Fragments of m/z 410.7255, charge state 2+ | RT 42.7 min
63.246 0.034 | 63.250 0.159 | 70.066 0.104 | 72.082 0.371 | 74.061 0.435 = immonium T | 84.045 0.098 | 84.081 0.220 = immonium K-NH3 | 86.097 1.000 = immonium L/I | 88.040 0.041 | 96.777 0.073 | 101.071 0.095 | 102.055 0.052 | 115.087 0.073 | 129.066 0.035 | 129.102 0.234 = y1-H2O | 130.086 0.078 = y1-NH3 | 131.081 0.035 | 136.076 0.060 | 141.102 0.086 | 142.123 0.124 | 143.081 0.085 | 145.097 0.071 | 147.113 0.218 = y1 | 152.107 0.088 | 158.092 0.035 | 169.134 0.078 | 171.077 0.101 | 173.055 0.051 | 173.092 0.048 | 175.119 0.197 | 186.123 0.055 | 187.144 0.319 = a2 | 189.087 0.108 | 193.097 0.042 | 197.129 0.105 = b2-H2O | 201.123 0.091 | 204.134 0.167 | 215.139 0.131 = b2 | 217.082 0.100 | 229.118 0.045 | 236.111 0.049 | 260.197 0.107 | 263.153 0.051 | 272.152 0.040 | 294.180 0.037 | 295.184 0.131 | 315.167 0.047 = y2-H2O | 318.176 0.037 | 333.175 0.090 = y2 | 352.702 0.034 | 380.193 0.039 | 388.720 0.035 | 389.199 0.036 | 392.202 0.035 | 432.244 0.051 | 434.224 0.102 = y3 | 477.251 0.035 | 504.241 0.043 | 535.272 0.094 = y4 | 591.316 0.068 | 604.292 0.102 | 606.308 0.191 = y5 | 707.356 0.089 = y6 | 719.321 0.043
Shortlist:
- LTATTE(+57.02)K | likely
Precursor neutral mass: 819.436 Da

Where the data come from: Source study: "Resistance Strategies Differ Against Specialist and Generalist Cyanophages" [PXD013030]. Proteolysis: trypsin. MS instrument: Q Exactive | fragmentation: HCD.